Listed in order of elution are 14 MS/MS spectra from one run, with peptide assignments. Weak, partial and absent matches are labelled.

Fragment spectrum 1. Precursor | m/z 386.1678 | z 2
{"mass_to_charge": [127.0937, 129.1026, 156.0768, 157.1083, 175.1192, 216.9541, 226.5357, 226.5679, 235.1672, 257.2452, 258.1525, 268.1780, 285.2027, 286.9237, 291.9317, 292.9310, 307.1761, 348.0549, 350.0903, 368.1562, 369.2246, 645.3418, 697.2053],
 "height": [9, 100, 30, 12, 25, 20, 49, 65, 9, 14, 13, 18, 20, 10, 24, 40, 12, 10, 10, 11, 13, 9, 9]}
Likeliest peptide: unidentified
Precursor neutral mass: 770.321 Da

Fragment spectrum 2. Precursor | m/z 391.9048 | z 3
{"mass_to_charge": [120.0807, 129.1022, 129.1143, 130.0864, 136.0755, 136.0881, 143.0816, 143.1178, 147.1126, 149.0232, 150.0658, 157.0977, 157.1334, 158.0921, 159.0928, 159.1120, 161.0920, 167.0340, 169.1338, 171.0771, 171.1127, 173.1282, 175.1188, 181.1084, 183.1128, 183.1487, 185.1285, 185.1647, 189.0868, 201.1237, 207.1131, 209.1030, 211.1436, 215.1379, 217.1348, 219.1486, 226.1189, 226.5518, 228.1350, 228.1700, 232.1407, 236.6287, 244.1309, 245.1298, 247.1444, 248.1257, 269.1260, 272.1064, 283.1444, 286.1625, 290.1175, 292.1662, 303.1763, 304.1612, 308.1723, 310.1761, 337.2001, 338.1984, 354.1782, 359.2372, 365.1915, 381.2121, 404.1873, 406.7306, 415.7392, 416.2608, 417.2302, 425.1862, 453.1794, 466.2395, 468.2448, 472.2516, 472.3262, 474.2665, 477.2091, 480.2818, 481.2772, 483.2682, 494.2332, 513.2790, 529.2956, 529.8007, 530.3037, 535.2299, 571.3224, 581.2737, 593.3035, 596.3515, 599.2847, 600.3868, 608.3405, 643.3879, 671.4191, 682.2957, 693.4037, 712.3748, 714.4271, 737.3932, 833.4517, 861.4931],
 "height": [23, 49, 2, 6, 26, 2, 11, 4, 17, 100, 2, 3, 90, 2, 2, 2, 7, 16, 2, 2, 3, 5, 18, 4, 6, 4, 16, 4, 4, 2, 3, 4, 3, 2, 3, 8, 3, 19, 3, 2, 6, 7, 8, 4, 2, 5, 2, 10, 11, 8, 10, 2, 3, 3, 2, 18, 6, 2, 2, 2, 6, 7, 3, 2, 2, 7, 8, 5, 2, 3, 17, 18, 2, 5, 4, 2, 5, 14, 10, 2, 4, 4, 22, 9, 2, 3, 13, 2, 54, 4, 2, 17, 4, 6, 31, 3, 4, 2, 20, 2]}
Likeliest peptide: unidentified
Precursor neutral mass: 1172.693 Da

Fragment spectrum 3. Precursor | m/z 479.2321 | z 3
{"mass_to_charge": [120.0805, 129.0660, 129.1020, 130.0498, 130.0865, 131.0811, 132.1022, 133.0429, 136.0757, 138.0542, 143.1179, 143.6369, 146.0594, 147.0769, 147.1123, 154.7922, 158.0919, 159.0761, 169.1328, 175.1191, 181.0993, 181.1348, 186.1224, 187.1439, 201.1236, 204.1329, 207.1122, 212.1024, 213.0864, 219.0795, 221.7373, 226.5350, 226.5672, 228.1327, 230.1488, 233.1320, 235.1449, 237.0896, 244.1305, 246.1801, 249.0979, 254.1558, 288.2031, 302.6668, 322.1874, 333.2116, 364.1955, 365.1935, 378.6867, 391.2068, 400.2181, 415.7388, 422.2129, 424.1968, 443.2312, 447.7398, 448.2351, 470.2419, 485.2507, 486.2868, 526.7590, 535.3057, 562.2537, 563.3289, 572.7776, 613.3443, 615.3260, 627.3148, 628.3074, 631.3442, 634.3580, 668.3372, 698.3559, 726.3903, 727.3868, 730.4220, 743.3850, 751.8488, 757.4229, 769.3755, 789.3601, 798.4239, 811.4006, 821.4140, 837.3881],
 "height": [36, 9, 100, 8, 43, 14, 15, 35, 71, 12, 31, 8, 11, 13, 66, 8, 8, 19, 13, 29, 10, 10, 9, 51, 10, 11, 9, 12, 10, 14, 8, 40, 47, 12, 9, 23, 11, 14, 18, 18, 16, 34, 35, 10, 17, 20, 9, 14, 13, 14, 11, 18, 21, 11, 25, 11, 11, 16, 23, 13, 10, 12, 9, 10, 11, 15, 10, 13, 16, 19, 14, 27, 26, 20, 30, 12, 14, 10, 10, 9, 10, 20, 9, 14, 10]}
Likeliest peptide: unassigned
Precursor neutral mass: 1434.674 Da

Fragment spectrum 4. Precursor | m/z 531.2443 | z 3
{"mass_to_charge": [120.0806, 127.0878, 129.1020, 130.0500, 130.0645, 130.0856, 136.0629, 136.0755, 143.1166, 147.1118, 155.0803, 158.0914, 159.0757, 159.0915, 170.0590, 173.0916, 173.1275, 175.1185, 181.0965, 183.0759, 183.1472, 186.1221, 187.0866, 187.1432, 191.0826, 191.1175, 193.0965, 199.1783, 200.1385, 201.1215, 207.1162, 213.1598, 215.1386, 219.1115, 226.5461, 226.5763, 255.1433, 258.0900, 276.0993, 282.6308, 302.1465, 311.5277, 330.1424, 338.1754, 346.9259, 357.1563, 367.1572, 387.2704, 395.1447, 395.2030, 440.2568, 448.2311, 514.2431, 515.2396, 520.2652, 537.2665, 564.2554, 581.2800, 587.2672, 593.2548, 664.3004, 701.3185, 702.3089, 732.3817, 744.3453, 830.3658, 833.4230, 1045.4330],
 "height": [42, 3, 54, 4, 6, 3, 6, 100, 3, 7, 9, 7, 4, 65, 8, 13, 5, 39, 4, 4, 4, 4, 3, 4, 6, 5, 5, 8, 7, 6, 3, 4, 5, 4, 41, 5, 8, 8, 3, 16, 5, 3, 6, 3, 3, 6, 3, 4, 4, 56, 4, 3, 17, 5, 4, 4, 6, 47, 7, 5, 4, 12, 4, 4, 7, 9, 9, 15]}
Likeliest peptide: EAFAKGDEYWGYR, 0.95
Formula: C74H98N18O22 | Monoisotopic mass: 1590.7103 Da | Explained intensity: 59% | Bond coverage: 6 of 12 | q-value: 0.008 | Precursor neutral mass: 1590.711 Da | Residues the ladder does not order: E1-A4, G6-E8, G11-Y12
Peak annotations: 175.1185 (y1), 395.2030 (y3), 581.2800 (y4), 744.3453 (y5), 1045.4330 (y8), 587.2672 (y9^2), 158.0914 (y1-NH3), 564.2554 (y4-NH3), 282.6308 (y4-NH3^2), 183.0759 (b2-H2O), 330.1424 (b3-H2O), 701.3185 (b7-H2O), 702.3089 (b7-NH3), 830.3658 (b8-H2O), 173.0916 (a2), 186.1221 (int. KG), 191.1175 (int. AF-CO), 200.1385 (int. AK), 219.1115 (int. AF), 120.0806 (Imm-F), 136.0755 (Imm-Y), 159.0915 (Imm-W)

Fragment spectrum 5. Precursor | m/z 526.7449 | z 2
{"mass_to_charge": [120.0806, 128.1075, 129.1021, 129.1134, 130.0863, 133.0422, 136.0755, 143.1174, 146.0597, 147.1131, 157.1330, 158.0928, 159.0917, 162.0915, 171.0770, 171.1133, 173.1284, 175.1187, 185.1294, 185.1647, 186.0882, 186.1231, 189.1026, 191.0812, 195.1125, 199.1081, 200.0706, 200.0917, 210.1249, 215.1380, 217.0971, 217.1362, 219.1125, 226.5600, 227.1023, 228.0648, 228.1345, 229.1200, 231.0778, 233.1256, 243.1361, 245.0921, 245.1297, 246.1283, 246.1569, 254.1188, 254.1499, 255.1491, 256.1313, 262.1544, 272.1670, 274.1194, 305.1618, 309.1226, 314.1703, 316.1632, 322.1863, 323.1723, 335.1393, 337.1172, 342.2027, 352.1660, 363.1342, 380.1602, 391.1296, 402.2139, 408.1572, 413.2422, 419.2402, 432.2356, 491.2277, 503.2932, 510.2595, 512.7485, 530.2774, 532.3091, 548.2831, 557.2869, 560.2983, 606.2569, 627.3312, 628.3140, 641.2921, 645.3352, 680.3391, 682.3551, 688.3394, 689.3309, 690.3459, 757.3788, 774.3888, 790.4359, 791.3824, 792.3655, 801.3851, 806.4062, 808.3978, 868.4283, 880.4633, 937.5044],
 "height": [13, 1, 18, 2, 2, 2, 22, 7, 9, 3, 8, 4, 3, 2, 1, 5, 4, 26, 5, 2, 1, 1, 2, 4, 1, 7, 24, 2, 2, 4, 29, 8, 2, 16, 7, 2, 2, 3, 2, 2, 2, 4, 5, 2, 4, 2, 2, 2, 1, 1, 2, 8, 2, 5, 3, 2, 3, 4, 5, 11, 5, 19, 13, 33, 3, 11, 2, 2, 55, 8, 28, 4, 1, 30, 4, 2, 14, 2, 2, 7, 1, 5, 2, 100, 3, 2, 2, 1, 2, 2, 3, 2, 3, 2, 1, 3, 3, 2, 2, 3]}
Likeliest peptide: unknown
Precursor neutral mass: 1051.475 Da

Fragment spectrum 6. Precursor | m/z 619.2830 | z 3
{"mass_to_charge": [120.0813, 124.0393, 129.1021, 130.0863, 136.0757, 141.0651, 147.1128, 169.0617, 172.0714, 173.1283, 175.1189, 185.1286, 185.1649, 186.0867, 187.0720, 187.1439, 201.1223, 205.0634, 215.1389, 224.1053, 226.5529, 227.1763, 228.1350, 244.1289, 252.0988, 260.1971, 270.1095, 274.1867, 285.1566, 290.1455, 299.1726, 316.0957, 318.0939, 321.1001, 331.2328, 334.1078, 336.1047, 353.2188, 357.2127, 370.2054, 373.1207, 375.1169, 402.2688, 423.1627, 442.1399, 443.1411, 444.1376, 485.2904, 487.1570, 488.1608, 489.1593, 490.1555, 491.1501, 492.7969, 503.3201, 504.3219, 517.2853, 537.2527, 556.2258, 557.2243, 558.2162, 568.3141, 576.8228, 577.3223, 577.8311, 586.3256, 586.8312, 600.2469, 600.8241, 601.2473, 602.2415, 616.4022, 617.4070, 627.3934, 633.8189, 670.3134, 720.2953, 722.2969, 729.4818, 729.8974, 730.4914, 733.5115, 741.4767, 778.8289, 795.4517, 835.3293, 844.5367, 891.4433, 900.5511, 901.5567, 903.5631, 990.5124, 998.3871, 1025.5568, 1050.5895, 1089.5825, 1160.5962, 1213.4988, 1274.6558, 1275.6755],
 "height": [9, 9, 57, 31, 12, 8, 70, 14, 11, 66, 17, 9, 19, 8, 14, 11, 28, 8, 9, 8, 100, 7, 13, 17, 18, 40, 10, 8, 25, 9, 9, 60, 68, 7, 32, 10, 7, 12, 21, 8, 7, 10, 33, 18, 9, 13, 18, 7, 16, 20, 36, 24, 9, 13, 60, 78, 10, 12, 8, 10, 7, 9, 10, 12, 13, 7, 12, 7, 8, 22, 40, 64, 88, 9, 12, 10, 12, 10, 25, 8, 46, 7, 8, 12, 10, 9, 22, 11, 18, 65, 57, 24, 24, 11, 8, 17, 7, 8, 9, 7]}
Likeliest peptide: SIVIDDSKYDWEDDR, 0.90
Formula: C80H118N20O31 | Monoisotopic mass: 1854.8272 Da | Explained intensity: 9% | Bond coverage: 8 of 14 | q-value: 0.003 | Precursor neutral mass: 1854.827 Da | Residues the ladder does not order: S1-I2, I4-D6, S7-K8, W11-D13
Peak annotations: 175.1189 (y1), 290.1455 (y2), 720.2953 (y5), 835.3293 (y6), 998.3871 (y7), 1213.4988 (y9), 778.8289 (y12^2), 201.1223 (b2), 173.1283 (a2), 136.0757 (Imm-Y)

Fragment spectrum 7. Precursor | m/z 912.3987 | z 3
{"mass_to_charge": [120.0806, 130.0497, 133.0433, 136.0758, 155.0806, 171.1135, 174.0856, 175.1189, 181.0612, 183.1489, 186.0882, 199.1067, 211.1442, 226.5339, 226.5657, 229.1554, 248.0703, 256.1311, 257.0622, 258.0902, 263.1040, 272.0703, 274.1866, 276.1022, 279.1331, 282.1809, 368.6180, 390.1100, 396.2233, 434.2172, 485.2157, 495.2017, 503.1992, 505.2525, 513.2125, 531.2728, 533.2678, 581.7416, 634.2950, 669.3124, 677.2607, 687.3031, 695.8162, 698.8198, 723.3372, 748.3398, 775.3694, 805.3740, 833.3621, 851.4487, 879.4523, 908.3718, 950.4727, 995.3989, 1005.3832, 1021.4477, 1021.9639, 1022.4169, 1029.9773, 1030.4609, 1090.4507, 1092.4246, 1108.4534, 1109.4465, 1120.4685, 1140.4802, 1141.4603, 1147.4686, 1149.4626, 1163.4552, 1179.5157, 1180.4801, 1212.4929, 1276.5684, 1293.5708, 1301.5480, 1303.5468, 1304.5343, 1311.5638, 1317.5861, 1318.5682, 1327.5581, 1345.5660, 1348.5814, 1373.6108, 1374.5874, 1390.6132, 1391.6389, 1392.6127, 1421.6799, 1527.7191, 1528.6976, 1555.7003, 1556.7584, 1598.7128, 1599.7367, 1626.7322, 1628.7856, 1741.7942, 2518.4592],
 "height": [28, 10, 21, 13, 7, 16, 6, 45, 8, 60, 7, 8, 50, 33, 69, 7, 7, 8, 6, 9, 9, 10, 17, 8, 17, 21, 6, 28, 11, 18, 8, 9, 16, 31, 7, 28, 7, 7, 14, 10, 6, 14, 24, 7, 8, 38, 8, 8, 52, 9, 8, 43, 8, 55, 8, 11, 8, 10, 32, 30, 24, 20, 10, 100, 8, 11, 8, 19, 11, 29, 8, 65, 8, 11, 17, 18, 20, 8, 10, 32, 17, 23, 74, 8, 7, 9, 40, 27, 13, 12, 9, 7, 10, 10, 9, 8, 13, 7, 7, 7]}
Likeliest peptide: unidentified
Precursor neutral mass: 2734.174 Da

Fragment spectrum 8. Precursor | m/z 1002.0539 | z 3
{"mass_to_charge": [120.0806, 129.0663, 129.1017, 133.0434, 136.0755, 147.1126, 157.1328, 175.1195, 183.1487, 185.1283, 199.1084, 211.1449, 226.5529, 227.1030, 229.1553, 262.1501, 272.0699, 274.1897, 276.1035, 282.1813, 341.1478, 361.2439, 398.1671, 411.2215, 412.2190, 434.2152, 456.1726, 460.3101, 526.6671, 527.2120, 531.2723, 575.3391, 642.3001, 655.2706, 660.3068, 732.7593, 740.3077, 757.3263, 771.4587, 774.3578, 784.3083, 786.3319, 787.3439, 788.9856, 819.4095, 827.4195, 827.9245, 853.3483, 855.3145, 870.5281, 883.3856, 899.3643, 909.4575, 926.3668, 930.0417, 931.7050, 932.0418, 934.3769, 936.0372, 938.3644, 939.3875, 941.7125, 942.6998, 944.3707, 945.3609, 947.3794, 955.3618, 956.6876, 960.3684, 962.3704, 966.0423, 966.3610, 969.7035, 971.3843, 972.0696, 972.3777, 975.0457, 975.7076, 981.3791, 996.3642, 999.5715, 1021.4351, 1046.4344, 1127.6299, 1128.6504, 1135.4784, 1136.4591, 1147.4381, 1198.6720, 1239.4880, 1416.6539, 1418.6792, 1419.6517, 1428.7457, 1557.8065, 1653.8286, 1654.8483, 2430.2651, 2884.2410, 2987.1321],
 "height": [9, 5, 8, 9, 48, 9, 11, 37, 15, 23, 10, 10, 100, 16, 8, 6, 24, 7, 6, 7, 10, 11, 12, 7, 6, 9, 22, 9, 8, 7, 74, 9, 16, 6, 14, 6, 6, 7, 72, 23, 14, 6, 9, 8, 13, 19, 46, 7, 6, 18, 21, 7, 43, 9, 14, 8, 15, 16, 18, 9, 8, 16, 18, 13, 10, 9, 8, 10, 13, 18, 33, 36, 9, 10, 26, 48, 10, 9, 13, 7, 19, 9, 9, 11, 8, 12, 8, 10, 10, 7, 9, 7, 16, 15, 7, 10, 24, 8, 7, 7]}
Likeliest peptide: no confident match
Precursor neutral mass: 3003.140 Da
A peptide near this m/z would explain some peaks: AIYPENDAQEVPVDVTLK (2+, m/z 1001.01): 147.1126 (y1), 185.1283 (b2), 361.2439 (y3), 460.3101 (y4), 575.3391 (y5), 771.4587 (y7), 870.5281 (y8), 999.5715 (y9), 1127.6299 (y10), 1198.6720 (y11), 1653.8286 (y15)

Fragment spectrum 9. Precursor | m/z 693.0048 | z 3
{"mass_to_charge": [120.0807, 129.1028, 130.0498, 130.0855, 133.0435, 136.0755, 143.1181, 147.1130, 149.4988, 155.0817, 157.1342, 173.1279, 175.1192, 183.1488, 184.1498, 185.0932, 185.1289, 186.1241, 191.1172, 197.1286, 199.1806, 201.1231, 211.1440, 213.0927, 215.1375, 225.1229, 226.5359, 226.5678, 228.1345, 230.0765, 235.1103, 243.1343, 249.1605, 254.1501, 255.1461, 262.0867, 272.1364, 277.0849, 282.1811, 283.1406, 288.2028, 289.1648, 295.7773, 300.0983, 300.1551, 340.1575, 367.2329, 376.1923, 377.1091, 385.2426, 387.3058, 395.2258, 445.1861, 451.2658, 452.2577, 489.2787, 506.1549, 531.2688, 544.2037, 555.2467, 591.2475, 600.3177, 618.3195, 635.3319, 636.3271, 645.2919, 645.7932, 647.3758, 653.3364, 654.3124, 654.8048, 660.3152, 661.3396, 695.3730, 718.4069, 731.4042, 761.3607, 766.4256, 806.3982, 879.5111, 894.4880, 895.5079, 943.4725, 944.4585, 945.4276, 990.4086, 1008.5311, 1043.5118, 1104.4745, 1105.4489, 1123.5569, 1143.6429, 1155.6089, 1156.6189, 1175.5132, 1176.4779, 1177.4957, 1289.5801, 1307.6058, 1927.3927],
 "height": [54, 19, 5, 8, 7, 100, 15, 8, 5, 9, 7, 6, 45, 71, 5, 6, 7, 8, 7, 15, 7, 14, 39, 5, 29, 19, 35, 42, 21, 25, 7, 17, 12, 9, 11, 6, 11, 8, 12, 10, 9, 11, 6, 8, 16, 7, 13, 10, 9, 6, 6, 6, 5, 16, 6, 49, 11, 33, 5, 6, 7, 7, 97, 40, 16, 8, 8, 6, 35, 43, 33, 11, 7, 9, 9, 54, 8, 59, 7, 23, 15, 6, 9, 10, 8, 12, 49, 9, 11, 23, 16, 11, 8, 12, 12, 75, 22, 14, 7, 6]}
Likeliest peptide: unassigned
Precursor neutral mass: 2075.993 Da

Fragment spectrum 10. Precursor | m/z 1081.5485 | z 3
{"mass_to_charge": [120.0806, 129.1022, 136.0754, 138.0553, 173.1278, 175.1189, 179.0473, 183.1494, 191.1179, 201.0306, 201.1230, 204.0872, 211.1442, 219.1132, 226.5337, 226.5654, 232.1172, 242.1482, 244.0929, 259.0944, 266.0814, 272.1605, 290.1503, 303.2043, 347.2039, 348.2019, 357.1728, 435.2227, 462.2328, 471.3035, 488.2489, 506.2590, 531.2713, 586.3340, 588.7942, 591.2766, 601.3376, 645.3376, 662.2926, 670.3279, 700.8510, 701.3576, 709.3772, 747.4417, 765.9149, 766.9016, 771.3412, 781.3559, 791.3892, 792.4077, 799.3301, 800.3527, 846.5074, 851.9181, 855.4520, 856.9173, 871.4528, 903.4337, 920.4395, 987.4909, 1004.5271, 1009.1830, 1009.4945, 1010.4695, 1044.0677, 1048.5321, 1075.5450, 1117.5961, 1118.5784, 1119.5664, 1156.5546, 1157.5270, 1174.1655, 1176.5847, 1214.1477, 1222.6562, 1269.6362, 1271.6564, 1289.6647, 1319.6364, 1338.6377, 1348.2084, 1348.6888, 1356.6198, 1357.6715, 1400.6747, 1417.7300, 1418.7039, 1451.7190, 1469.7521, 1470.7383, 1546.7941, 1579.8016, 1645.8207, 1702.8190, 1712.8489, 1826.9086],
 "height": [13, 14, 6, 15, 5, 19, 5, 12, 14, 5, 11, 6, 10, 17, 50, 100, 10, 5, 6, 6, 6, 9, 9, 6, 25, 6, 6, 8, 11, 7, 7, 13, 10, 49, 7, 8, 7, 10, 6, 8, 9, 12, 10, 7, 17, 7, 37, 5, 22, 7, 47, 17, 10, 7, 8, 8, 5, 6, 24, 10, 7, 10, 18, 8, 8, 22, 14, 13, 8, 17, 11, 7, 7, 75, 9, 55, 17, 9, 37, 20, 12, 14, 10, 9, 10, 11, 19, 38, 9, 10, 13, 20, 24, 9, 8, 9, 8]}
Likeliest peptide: unassigned
Precursor neutral mass: 3241.624 Da

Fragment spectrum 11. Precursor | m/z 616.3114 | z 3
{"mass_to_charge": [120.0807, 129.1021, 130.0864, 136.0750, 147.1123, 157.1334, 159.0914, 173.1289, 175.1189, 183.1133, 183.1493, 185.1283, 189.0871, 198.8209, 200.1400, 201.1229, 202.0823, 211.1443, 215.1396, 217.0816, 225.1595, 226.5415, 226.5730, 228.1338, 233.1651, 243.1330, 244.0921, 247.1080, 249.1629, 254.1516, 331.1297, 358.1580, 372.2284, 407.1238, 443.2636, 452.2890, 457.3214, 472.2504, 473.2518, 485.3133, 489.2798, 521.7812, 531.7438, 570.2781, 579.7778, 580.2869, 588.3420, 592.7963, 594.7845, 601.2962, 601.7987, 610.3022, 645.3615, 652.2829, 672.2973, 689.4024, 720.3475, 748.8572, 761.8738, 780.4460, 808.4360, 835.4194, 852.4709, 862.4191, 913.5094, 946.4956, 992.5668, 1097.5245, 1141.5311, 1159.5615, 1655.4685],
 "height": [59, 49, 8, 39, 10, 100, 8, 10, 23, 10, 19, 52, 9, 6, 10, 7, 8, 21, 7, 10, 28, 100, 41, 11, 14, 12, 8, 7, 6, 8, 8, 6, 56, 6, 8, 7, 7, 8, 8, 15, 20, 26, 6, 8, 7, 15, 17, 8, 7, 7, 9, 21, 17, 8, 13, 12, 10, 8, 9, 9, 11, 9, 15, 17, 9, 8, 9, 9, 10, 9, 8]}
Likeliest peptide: unassigned
Precursor neutral mass: 1845.912 Da

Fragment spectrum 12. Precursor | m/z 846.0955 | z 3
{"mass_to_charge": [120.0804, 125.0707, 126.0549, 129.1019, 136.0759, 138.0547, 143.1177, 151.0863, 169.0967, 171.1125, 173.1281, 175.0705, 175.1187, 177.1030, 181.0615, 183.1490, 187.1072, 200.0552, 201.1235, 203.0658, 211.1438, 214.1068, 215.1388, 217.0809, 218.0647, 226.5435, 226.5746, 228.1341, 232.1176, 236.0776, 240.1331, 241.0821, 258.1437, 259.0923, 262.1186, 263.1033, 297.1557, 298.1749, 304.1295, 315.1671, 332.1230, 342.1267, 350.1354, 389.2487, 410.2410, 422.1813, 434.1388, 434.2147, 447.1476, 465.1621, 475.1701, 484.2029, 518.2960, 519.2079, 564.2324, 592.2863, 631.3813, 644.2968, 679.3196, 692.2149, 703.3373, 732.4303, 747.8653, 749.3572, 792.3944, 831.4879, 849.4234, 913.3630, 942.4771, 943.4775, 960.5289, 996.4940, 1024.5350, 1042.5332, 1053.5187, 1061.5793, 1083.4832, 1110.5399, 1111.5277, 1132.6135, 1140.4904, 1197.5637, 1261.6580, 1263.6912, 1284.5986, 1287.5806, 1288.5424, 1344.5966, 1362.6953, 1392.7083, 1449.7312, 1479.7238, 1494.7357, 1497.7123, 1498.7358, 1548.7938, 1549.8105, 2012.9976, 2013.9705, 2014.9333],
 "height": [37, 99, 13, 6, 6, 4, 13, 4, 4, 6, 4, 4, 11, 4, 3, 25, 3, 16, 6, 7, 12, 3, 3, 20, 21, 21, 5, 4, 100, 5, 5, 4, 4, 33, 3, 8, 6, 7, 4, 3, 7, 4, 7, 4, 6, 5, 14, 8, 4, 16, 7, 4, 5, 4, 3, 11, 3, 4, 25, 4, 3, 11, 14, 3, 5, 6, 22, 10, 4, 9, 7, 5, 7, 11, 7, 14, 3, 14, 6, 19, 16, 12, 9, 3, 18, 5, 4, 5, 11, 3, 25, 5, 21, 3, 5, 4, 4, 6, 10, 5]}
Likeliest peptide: no confident match
Precursor neutral mass: 2535.265 Da

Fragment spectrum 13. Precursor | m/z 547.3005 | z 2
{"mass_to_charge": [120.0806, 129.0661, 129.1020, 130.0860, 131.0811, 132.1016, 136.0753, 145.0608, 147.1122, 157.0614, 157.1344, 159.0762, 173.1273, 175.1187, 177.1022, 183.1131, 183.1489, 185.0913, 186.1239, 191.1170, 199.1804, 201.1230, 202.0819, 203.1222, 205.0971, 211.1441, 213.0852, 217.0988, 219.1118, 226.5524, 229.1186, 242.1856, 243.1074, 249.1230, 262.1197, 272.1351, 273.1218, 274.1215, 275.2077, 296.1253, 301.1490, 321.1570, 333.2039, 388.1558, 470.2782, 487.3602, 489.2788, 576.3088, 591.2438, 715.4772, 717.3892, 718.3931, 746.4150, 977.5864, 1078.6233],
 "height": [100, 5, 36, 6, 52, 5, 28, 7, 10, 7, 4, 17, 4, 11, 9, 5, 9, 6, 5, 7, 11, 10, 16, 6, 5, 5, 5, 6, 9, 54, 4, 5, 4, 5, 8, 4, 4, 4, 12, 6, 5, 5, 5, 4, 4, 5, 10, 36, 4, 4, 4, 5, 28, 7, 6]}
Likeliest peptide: unknown
Precursor neutral mass: 1092.586 Da

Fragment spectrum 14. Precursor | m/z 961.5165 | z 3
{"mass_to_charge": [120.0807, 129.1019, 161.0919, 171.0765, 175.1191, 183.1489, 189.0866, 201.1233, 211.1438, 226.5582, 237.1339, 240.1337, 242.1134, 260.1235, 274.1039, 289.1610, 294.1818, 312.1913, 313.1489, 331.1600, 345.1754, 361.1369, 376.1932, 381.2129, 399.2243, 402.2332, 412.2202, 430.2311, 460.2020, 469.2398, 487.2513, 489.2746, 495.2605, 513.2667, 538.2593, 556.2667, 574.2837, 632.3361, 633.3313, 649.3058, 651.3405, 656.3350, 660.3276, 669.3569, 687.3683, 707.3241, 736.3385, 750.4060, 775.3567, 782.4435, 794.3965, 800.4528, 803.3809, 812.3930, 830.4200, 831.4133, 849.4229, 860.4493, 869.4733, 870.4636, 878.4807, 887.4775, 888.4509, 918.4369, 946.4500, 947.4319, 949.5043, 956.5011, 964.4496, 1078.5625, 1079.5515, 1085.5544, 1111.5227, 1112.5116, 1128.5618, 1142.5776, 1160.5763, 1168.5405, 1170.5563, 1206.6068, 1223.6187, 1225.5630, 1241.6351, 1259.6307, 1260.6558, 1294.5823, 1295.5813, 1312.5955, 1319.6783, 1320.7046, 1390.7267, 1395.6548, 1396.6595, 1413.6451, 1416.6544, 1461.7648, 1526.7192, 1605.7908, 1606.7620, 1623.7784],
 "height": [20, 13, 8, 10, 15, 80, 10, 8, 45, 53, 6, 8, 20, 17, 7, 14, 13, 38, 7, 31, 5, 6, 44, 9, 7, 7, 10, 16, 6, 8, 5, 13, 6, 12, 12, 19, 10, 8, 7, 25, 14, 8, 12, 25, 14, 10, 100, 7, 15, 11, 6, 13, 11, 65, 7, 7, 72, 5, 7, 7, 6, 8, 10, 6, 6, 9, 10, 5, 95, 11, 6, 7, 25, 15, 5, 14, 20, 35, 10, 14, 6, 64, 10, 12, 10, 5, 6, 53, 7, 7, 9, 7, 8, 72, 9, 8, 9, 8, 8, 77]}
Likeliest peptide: no peptide assigned
Precursor neutral mass: 2881.528 Da

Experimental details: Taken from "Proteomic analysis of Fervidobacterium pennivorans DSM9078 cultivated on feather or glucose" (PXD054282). Sample species: Fervidobacterium pennivorans DSM 9078. The peptides come from proteins digested with trypsin. Instrument used: Orbitrap Exploris 480.